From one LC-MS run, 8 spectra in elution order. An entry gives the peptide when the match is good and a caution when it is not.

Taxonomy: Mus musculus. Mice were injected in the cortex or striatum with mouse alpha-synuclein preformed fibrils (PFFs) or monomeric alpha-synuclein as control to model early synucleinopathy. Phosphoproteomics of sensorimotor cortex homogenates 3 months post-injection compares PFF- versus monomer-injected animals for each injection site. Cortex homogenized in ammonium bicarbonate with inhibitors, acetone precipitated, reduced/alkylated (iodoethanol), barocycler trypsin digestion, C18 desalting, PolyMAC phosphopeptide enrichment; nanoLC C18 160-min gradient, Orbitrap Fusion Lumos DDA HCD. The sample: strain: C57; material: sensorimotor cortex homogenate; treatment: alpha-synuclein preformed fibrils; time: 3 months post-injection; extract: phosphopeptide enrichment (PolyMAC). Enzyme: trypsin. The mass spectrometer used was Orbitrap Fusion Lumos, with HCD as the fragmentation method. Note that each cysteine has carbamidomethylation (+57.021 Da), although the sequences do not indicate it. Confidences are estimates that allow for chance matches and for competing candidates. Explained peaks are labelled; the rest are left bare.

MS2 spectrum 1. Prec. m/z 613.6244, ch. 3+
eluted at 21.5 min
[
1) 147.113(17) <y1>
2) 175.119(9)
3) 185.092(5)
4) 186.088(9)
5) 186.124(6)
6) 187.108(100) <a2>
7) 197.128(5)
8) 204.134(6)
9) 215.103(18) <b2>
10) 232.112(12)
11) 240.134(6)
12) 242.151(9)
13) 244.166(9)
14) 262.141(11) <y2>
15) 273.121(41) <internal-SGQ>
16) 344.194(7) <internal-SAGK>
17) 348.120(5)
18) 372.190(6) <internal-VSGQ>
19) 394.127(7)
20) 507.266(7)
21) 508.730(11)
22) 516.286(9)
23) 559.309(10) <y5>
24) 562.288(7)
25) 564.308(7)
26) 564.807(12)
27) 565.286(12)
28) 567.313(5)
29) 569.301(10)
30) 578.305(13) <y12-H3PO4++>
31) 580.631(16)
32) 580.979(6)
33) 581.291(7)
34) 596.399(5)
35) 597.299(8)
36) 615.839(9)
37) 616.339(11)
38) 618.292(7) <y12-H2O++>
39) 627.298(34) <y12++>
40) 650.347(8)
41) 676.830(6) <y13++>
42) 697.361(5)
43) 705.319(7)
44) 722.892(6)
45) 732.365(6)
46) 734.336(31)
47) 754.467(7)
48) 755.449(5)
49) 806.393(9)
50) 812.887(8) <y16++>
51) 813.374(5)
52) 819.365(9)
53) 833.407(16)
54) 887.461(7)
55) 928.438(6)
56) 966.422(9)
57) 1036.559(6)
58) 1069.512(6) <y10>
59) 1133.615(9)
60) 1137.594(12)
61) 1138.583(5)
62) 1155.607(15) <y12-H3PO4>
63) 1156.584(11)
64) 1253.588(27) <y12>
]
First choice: DVSGQVPSAGKSS[Phospho]PTVDK [70%]; DVSGQVPSAGKS[Phospho]SPTVDK [15%]
The peaks do not settle the modification site.

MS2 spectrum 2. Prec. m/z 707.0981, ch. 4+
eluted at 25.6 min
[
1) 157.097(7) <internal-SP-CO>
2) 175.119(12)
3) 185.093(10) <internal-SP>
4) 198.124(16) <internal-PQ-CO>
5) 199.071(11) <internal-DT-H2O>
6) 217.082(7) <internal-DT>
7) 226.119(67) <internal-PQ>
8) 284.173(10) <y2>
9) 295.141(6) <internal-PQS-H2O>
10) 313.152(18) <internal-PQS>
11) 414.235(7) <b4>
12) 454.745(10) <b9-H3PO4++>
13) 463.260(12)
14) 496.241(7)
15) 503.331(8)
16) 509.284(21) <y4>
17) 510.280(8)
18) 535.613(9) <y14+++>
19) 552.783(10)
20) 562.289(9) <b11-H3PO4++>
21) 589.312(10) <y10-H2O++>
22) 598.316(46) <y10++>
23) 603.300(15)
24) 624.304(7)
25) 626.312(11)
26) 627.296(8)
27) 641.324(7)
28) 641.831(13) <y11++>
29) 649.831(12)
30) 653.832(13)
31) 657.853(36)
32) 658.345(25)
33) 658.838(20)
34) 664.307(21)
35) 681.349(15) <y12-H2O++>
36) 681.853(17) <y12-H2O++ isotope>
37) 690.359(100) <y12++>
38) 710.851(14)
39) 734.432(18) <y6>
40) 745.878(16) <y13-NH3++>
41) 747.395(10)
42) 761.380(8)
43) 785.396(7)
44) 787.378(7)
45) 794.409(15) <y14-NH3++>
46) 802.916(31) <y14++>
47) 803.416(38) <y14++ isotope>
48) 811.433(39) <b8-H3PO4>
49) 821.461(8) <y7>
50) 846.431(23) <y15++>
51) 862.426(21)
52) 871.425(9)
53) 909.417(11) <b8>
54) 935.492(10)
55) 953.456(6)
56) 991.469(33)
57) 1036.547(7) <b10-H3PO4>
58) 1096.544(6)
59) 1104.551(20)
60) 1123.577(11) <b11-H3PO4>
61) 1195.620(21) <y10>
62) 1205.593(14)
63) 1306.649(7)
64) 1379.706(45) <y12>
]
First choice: AVKDTLS[Phospho]NPQSPQPSPYNSPKPQHK [50%]; AVKDT[Phospho]LSNPQSPQPSPYNSPKPQHK [50%]
The peaks do not settle the modification site.

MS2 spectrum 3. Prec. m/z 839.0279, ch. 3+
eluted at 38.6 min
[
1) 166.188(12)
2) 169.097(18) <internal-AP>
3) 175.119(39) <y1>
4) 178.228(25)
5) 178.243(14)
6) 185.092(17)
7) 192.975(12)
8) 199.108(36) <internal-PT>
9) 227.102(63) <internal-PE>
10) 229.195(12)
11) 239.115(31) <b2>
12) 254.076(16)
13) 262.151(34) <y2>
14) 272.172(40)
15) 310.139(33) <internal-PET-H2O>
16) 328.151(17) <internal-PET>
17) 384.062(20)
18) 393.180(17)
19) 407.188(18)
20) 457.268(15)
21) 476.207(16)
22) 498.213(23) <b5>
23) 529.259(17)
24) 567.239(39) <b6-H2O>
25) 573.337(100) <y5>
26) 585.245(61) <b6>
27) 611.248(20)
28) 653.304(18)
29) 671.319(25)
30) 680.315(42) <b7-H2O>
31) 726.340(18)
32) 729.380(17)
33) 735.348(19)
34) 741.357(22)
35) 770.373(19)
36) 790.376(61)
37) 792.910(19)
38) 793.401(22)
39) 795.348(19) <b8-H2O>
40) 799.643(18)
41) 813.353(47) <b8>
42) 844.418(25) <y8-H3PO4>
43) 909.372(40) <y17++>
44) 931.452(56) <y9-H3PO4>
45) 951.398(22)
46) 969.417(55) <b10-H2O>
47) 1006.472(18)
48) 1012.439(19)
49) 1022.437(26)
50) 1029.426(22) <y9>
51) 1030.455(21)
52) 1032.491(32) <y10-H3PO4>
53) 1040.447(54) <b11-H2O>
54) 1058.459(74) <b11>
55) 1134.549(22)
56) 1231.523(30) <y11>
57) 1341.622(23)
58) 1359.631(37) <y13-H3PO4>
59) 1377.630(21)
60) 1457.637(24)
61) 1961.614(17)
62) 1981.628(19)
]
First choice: HTGMASIDSSAPETTSDSS[Phospho]PTLSR [75%]; HTGMASIDSSAPETTSDS[Phospho]SPTLSR [20%]
The peaks do not settle the modification site.

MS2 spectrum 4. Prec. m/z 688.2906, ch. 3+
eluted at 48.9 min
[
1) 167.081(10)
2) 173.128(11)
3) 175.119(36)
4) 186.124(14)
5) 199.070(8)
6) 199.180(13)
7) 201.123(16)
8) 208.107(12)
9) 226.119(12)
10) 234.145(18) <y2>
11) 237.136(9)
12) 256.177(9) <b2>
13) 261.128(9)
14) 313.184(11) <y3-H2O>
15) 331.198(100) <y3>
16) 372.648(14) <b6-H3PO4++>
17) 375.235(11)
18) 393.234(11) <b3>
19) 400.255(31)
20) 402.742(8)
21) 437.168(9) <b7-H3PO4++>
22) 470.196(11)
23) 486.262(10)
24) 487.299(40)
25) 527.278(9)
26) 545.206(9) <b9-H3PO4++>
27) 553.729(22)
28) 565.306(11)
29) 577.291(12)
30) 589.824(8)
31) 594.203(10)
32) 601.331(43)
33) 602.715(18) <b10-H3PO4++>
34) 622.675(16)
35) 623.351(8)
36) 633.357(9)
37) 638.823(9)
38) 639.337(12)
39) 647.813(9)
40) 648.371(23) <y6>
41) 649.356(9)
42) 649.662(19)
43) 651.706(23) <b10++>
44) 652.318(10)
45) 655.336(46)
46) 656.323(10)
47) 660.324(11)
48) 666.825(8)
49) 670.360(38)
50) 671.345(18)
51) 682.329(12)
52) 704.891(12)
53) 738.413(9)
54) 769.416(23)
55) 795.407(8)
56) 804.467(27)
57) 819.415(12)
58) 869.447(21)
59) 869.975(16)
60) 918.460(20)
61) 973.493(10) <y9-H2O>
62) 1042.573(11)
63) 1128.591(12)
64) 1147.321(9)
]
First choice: RVHS[Phospho]DS[Phospho]ETDDIGFIPSK [95%]

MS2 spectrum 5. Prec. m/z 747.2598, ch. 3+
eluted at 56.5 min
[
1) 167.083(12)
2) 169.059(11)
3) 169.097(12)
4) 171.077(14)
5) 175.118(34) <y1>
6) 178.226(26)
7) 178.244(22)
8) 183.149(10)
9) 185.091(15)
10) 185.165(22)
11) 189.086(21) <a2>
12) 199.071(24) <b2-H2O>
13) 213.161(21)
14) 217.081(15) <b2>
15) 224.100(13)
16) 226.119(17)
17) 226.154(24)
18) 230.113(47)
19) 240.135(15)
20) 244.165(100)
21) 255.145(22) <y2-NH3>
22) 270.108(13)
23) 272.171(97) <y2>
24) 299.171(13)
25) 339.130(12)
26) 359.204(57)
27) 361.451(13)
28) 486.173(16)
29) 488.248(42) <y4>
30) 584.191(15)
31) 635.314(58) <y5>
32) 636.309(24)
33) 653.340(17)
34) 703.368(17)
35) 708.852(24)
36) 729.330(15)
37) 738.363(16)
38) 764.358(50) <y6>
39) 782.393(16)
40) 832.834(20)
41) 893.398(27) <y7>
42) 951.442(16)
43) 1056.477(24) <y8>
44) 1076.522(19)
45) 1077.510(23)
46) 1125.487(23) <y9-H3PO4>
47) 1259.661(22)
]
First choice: ESYS[Phospho]DSMHS[Phospho]YEEFSEPR [40%]; ESYSDS[Phospho]MHS[Phospho]YEEFSEPR [35%]; ES[Phospho]YSDSMHS[Phospho]YEEFSEPR [5%]; ESY[Phospho]SDSMHS[Phospho]YEEFSEPR [5%]
The peaks do not settle the modification site.

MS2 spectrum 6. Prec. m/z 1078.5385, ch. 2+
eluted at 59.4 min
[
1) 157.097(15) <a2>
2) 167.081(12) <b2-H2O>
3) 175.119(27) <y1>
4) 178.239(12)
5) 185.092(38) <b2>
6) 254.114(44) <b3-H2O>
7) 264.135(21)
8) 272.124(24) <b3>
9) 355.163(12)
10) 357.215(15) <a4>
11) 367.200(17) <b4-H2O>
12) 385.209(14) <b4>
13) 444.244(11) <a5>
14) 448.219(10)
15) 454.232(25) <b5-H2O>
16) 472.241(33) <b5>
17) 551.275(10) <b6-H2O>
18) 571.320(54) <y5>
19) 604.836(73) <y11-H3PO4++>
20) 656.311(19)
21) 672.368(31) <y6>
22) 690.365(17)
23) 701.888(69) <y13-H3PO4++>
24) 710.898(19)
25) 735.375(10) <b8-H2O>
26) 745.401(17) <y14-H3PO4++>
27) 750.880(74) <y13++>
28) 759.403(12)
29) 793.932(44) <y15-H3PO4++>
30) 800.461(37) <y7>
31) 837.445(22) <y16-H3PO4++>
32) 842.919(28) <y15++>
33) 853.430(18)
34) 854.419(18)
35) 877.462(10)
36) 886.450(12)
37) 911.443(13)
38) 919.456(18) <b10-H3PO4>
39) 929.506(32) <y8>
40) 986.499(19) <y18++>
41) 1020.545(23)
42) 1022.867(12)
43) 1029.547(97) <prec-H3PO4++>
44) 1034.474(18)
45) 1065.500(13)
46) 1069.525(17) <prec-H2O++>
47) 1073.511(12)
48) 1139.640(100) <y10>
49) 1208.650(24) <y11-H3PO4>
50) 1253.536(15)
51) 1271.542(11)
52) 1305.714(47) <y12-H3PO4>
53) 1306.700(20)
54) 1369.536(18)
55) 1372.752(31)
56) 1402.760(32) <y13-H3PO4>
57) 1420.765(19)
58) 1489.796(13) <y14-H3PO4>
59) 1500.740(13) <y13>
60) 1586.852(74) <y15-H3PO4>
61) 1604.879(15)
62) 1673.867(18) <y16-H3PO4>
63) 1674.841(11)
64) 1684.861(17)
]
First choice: SPSLSPSPPS[Phospho]PIEKTPLGER [99%]

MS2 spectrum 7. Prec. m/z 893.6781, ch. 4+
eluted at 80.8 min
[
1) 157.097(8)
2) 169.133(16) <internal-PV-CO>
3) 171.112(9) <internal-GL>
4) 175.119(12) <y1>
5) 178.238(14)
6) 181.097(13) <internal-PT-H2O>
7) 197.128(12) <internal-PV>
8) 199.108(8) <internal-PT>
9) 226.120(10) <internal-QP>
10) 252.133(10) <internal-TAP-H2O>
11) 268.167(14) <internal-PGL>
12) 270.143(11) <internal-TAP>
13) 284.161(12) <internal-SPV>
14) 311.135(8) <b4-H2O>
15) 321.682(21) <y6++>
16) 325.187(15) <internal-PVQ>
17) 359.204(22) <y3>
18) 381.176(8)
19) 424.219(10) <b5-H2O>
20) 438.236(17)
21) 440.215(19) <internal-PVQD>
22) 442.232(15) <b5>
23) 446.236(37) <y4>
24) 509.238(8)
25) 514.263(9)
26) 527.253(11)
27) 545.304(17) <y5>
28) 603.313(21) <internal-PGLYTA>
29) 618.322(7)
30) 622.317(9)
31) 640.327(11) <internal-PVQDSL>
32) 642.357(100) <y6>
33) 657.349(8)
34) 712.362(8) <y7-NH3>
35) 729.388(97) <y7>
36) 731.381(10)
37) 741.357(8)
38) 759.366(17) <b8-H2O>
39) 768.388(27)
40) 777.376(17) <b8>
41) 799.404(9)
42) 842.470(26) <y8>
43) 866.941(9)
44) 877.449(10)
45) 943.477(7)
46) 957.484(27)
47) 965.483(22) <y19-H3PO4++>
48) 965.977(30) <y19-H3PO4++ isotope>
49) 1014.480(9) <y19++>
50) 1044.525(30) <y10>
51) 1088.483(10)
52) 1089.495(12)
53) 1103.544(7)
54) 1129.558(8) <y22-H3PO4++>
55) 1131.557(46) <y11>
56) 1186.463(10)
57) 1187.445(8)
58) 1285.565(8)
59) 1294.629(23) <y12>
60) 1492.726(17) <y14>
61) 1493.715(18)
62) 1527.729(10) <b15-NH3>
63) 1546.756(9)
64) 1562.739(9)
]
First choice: SSPGLYTAPVQDSLQPTAVS[Phospho]PTYSSDISPVSPSR [70%]; SSPGLYTAPVQDSLQPT[Phospho]AVSPTYSSDISPVSPSR [15%]
The peaks do not settle the modification site.

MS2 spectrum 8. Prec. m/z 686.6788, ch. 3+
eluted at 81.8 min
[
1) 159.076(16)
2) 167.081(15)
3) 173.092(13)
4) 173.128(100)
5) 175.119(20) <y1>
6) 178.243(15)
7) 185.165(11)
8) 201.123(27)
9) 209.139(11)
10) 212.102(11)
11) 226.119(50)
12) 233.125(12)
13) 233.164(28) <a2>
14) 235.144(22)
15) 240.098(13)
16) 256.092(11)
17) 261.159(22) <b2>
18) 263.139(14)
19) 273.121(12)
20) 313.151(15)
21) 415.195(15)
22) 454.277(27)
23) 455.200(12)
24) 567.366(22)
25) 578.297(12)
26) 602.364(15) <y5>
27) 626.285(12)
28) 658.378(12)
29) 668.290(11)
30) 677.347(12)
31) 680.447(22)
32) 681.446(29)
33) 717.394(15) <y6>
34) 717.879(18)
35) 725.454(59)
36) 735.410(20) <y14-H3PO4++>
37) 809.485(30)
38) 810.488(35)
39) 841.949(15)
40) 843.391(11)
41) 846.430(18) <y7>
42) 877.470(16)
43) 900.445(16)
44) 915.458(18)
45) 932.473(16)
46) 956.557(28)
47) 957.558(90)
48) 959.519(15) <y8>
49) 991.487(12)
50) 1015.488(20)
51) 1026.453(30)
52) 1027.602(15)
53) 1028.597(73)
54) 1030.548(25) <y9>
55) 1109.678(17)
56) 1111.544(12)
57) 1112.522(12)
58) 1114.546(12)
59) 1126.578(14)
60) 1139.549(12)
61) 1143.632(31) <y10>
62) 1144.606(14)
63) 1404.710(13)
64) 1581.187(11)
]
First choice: LFTES[Phospho]TGVLALEDKELGR [70%]; LFTEST[Phospho]GVLALEDKELGR [25%]; LFT[Phospho]ESTGVLALEDKELGR [5%]
The peaks do not settle the modification site.